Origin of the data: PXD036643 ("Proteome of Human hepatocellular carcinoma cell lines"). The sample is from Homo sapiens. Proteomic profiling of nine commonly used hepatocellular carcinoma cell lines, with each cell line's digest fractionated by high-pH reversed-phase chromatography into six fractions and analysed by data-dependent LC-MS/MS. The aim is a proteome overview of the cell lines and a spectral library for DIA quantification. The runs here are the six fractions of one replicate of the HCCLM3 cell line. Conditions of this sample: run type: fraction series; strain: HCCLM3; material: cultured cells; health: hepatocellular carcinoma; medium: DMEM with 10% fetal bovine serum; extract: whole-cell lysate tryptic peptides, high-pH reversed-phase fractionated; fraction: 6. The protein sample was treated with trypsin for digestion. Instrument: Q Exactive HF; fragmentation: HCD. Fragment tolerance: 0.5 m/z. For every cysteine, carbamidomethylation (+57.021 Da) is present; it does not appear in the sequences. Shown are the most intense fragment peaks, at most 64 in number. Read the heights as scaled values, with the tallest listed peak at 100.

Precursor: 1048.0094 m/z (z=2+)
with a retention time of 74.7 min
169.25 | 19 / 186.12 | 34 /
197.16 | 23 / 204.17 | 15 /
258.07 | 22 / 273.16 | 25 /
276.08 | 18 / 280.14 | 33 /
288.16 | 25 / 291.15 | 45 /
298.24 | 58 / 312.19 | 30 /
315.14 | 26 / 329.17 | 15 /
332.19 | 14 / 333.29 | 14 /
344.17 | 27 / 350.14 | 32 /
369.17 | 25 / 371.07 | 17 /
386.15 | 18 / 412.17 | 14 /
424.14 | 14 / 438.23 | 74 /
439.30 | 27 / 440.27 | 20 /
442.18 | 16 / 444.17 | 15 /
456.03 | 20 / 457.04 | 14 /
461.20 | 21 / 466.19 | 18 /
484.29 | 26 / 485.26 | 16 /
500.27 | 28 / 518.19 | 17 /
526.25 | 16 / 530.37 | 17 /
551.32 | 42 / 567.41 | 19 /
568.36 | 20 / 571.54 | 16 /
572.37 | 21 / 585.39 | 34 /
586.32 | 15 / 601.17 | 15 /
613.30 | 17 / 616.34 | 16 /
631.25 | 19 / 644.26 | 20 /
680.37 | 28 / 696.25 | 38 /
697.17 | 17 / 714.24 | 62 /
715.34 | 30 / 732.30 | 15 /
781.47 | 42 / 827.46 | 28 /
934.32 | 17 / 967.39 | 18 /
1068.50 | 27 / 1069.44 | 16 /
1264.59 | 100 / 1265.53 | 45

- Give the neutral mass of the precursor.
  2094.004 Da, found by subtracting 1.00728 from the m/z and multiplying the difference by 2.

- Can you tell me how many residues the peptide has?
  Residues: 20.

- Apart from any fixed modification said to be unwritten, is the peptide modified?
  No, nothing to report.

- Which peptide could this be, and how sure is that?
  MGSGQEAAVPVTWTEIFSGK
Match confidence: 0.99

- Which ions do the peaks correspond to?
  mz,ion
186.12,y2-H2O
204.17,y2
258.07,b3-H2O
273.16,y3-H2O
276.08,b3
291.15,y3
315.14,b4-H2O
438.23,y4
439.30,y4 13C
444.17,b5-NH3
461.20,b5
551.32,y5
644.26,b7-NH3
680.37,y6
714.24,b8-H2O
732.30,b8
781.47,y7
967.39,y8
1068.50,y9
1069.44,y9 13C
1264.59,y11
1265.53,y11 13C

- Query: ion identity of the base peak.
  m/z 1264.59 is assigned as y11, that is, the last 11 residues (PVTWTEIFSGK), charge 1+.

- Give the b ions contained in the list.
  b3, b5 and b8.

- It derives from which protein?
  Tyrosine-protein phosphatase non-receptor type 23 (PTPN23, Q9H3S7), residues 84 to 103.

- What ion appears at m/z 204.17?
  The peak at m/z 204.17 is y2: the last 2 residues (GK), charge 1+.